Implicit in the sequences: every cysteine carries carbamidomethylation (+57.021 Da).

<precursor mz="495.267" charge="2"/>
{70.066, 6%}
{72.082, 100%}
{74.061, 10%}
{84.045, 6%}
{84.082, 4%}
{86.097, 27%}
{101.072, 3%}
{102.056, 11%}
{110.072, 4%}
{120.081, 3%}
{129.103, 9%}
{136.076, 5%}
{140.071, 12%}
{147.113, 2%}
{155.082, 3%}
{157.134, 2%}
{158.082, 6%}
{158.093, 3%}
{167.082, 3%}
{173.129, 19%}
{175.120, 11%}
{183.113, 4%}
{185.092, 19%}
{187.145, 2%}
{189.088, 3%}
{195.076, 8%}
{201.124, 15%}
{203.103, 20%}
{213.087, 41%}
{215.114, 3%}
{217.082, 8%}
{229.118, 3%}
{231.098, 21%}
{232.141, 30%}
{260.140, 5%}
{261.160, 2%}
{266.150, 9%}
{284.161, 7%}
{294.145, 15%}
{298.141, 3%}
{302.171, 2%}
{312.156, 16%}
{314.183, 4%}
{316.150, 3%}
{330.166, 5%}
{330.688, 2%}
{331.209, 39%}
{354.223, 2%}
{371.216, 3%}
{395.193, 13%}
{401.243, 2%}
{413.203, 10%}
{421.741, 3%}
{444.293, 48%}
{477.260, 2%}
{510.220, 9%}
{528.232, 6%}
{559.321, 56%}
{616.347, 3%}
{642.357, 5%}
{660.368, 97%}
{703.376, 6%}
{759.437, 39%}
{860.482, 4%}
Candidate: ETVTDIVGR [0.99]
Mods: none; Explained intensity: 80%; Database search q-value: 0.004; Protein: ABC transporter substrate-binding protein (GPY51_01635, A0A6L9JFS6); Measured neutral mass: 988.519 Da; Termini: one end was not made by the enzyme; Order not shown by the fragments: none
Matched peaks: 72.082 is imm. V, 74.061 is imm. T, 84.045 is imm. E-H2O, 86.097 is imm. L/I, 102.056 is a1, 158.093 is y1-NH3, 173.129 is int(TV-CO), 175.120 is y1, 183.113 is int(TV-H2O), 189.088 is int(TD-CO), 201.124 is int(TV), 203.103 is a2, 213.087 is b2-H2O, 215.114 is y2-NH3, 217.082 is int(TD), 229.118 is int(DI), 231.098 is b2, 232.141 is y2, 298.141 is int(VTD-H2O), 302.171 is a3, 312.156 is b3-H2O, 314.183 is y3-NH3, 316.150 is int(VTD), 330.166 is b3, 330.688 is y6^2, 331.209 is y3, 371.216 is y7-H2O^2, 413.203 is b4-H2O, 421.741 is y8-H2O^2, 444.293 is y4, 528.232 is b5-H2O, 559.321 is y5, 642.357 is y6-H2O, 660.368 is y6, 759.437 is y7, 860.482 is y8

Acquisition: This one is from Photorhabdus laumondii. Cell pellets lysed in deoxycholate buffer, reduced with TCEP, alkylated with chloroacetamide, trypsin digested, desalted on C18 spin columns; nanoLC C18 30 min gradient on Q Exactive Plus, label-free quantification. Protease used: trypsin.